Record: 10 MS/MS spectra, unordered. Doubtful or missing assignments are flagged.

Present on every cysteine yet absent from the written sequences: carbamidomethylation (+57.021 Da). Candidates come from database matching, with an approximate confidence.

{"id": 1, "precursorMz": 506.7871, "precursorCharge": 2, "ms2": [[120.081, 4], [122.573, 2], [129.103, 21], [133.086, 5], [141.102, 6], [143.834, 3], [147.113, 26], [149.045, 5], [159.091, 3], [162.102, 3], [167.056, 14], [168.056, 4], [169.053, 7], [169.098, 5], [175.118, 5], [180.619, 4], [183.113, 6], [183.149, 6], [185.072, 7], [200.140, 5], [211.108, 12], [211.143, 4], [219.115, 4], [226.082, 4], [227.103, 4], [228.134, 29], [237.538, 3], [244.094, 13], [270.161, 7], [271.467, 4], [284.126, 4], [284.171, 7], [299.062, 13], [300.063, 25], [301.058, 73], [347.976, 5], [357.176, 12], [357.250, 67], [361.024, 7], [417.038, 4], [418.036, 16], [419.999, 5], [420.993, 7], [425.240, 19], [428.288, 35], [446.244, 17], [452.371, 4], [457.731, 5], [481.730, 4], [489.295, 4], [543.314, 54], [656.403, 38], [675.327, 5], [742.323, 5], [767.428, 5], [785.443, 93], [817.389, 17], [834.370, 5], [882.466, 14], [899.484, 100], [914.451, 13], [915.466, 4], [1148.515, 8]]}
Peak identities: y1 +K 147.113, y3 +PI 357.250, y4 +A 428.288, y5 +D 543.314, y6 +I 656.403, y7 +E 785.443, y8 +N 899.484, b2 +IN 228.134, b3 +E 357.176, y1-H2O 129.103, y7-H2O 767.428, b2-NH3 211.108, a2 200.140, internal-AP-CO 141.102, internal-AP 169.098, internal-PI-CO 183.149, internal-PI 211.143, internal-NE-H2O 226.082, internal-NE 244.094, internal-DAP 284.126
Hits:
1. INEIDAPIK (prob. 0.99)
PTMs: none; Calculated monoisotopic mass: 1011.5601 Da; Cleavages seen: 7 of 8; Protein's organism: Trichoplusia ni

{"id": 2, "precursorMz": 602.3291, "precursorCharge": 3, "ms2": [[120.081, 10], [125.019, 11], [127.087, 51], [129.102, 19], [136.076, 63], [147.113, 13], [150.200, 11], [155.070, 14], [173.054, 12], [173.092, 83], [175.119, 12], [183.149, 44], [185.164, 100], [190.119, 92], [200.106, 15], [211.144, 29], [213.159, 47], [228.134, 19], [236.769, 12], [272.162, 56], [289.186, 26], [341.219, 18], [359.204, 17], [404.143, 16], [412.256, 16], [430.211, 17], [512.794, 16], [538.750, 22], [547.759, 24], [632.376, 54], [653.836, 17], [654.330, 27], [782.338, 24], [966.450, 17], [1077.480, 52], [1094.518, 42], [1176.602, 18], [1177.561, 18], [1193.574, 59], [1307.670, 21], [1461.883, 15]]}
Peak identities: none
Hits: unidentified

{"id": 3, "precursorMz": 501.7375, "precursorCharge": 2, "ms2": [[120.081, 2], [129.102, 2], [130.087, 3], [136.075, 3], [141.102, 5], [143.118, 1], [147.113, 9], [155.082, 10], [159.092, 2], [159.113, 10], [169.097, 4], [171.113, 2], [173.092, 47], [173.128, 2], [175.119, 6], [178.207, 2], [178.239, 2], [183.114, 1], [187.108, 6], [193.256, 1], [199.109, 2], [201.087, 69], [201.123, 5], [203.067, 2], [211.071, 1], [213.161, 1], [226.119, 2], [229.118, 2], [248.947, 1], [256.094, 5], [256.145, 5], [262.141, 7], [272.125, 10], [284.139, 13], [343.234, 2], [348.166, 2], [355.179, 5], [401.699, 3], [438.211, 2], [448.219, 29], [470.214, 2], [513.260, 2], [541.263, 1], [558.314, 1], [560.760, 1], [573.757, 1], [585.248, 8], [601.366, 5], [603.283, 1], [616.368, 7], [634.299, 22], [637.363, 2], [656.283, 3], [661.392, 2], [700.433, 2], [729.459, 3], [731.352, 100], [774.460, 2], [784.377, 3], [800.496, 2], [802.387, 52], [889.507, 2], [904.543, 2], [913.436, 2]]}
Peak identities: y1 +K 147.113, y2 +D 262.141, y3 +W 448.219, y4 +W 634.299, y5 +P 731.352, y6 +A 802.387, y6^2 401.699, b2 +AE 201.087, b3 +A 272.125, y1-H2O 129.102, y1-NH3 130.087, y6-H2O 784.377, a2 173.092, internal-AP-CO 141.102, internal-AP 169.097, internal-PW-CO 256.145, internal-PW 284.139, internal-APW 355.179, internal-PWWD 585.248, imm. W 159.092
Hits:
1. AEAPWWDK (prob. 0.95)
PTMs: none; Calculated monoisotopic mass: 1001.4607 Da; Cleavages seen: 6 of 7; Protein's organism: Trichoplusia ni

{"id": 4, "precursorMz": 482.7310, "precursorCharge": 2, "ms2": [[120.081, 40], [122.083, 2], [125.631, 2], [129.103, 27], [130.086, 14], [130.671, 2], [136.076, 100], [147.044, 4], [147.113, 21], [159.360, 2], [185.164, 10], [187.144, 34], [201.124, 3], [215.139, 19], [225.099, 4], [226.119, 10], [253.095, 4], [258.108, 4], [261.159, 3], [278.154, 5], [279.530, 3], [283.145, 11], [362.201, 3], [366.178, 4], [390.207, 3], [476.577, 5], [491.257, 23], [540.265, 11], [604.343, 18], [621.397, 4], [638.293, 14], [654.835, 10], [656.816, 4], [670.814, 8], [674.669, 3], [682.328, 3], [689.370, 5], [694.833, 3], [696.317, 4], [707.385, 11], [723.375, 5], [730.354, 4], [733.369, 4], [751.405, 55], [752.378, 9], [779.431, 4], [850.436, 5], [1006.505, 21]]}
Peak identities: none
Hits: unassigned

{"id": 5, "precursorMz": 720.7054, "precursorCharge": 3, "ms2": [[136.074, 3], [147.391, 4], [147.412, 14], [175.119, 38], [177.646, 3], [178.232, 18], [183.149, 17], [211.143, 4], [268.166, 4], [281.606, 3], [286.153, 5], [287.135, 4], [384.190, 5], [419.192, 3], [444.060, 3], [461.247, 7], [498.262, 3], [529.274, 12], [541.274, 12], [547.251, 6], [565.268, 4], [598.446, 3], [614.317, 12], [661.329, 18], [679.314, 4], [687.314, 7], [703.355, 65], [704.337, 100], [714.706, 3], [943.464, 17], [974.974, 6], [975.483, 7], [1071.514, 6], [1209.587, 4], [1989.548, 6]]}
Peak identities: none
Hits: unassigned

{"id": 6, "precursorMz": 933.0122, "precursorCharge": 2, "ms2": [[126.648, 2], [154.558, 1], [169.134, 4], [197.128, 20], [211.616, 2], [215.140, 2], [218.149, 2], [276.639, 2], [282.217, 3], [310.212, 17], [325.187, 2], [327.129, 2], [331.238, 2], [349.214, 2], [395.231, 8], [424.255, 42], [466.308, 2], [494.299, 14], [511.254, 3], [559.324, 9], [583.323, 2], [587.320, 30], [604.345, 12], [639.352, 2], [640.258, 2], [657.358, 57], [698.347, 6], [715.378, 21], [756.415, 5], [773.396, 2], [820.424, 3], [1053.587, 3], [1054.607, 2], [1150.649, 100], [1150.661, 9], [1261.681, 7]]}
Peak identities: none
Hits: none found

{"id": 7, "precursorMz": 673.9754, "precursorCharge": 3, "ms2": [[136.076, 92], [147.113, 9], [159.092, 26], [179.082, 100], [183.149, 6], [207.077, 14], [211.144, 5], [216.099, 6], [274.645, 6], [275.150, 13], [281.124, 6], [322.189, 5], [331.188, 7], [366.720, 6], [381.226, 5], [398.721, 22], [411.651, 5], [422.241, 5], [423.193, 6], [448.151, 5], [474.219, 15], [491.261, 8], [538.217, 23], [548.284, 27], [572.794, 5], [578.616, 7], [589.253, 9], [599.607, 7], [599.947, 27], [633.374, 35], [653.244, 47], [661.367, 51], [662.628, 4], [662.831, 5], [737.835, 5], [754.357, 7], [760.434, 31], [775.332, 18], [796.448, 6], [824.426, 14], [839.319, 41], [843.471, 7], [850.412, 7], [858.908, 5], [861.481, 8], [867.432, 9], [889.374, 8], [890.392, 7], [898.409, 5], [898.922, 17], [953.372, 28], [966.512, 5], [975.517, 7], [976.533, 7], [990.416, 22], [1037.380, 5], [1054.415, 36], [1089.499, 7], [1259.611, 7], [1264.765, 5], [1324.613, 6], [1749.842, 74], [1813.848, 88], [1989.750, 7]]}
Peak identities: none
Hits: none found

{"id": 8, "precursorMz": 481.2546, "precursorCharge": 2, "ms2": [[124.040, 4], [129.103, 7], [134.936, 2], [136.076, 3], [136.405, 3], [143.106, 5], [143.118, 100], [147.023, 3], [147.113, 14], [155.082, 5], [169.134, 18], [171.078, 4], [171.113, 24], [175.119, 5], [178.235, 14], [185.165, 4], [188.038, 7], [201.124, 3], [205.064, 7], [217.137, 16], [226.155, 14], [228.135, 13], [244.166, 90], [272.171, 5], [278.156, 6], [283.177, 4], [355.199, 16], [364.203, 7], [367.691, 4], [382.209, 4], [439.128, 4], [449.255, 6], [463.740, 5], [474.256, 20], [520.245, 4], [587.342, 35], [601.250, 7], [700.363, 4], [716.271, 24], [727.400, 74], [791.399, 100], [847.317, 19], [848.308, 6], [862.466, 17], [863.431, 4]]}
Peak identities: y1 +K 147.113, y2 +P 244.166, y4 +TE 474.256, y5 +L 587.342, y6^2 +M(+15.99) 367.691, y7 +G 791.399, b2 +GL 171.113, b3 +G 228.135, y1-H2O 129.103, y2-H2O 226.155, y3-H2O 355.199, y7-CH4SO 727.400, a2 143.118, prec-CH4SO^2 449.255, internal-GM(+15.99) 205.064
Hits:
1. GLGM(+15.99)LTEPK (prob. 0.95)
PTMs: oxidation on M4; Calculated monoisotopic mass: 960.4950 Da; Cleavages seen: 6 of 8

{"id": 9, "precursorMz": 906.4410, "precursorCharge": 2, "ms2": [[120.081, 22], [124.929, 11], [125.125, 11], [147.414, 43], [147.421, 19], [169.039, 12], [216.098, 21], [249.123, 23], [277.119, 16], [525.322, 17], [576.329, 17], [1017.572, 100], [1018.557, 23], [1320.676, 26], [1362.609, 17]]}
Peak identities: y9 1017.572, y12 +SSE 1320.676, b2 +FE 277.119, a2 249.123, internal-SQ 216.098, imm. F 120.081
Hits:
1. FESQSSEPSMLLTDLK (prob. 0.60)

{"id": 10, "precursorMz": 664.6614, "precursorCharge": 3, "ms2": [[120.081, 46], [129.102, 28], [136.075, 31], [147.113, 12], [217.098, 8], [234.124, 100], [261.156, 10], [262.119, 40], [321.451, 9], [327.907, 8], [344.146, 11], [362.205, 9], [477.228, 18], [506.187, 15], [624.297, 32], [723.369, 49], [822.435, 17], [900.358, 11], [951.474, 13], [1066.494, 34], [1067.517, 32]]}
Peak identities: none
Hits: unidentified

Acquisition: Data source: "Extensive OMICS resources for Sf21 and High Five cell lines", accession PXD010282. The study covers Spodoptera frugiperda and Trichoplusia ni. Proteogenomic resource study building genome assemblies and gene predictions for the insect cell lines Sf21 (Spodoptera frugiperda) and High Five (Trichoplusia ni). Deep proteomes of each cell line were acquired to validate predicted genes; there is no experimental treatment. Protease: trypsin. Peaks come from MaxQuant's processed lists, in which most multiply charged fragments are given as 1+.